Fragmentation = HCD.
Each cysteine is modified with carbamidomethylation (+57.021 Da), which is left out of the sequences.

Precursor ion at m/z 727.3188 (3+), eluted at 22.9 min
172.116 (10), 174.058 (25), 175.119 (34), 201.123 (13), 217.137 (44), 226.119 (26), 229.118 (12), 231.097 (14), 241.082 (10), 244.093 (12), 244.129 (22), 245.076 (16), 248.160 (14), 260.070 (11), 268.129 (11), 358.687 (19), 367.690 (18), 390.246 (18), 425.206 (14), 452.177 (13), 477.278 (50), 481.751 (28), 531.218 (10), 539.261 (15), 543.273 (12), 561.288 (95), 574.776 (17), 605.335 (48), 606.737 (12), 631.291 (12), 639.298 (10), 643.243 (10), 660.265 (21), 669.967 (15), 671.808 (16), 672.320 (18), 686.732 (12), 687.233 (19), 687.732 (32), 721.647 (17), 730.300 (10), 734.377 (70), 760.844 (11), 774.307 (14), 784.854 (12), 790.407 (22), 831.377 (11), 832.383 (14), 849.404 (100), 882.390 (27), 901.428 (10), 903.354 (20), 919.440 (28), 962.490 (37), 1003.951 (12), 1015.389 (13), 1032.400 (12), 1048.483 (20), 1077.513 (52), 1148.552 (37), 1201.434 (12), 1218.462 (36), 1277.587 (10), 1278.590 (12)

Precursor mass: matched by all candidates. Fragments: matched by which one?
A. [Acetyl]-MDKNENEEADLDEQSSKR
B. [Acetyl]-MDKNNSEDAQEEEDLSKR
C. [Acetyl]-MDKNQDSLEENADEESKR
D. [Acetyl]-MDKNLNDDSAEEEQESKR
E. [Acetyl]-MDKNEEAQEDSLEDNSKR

Option A: [Acetyl]-MDKNENEEADLDEQSSKR. b and y ions matched: 27 for A, 6 for B, 7 for C, 6 for D and 8 for E.

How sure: 0.99
Assigned peaks:
* 174.058 = b(1)+
* 175.119 = y(1)+
* 201.123 = int DL-CO
* 229.118 = int DL
* 244.093 = int NE
* 244.129 = int DK
* 245.076 = int DE
* 358.687 = y(6)-H2O++
* 367.690 = y(6)++
* 390.246 = y(3)+
* 425.206 = y(7)++
* 452.177 = b(7)++
* 477.278 = y(4)+
* 481.751 = y(8)++
* 531.218 = b(4)+
* 539.261 = y(9)++
* 574.776 = y(10)++
* 605.335 = y(5)+
* 631.291 = y(16)+++
* 639.298 = y(11)++
* 643.243 = b(5)-NH3+
* 660.265 = b(5)+
* 721.647 = prec-NH3+++
* 734.377 = y(6)+
* 760.844 = y(13)++
* 774.307 = b(6)+
* 832.383 = y(7)-NH3+
* 849.404 = y(7)+
* 882.390 = y(15)++
* 903.354 = b(7)+
* 962.490 = y(8)+
* 1003.951 = y(17)++
* 1032.400 = b(8)+
* 1077.513 = y(9)+
* 1148.552 = y(10)+
* 1201.434 = b(10)-NH3+
* 1218.462 = b(10)+
* 1277.587 = y(11)+
* 1278.590 = y(11)+ isotope